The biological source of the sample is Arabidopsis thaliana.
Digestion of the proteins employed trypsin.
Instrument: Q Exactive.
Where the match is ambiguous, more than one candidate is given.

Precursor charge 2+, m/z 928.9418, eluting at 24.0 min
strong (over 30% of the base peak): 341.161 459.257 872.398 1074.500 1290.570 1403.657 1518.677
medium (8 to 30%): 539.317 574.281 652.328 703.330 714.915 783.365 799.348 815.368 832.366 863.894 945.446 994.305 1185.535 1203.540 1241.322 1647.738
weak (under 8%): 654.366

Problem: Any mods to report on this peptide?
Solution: Negative.

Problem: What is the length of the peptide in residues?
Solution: The peptide is 17 residues long.

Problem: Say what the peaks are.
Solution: y12 at 1290.570, y14 at 1518.677, y16²⁺ at 872.398, y5 at 459.257, y13 at 1403.657, y10 at 1074.500, y8 at 832.366, y11 at 1203.540, y16-NH3²⁺ at 863.894, y7 at 703.330, y9 at 945.446, y6 at 574.281, y11-H2O at 1185.535, y15-NH3²⁺ at 815.368

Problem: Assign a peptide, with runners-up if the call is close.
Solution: LPQDLSEEIEEDPTGGK
ID confidence: 0.99

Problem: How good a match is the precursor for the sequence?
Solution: The m/z calculates to 928.9416, so the error is +0.2 ppm.